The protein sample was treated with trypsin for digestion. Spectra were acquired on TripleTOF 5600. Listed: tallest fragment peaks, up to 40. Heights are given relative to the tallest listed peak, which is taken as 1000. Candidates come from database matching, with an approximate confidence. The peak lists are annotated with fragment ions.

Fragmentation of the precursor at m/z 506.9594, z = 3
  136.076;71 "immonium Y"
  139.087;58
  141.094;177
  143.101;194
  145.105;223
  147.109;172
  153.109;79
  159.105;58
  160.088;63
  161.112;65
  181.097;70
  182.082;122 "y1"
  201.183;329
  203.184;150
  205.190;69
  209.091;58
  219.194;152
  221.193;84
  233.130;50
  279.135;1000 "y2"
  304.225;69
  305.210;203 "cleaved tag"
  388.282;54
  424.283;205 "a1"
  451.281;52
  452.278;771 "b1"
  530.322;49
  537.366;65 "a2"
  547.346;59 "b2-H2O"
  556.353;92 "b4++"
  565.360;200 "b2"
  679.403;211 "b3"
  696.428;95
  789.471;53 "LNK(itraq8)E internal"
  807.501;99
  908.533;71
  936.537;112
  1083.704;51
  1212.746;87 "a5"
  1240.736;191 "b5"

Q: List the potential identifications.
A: (itraq8)-FLNK(itraq8)EPY, 98%

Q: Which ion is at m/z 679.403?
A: The peak at m/z 679.403 comes from b3, that is, the first 3 residues (FLN), charge 1+.

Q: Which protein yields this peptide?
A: Lysosomal protective protein (Ctsa, P16675), residues 468 to 474.

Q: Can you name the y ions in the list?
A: y1 and y2.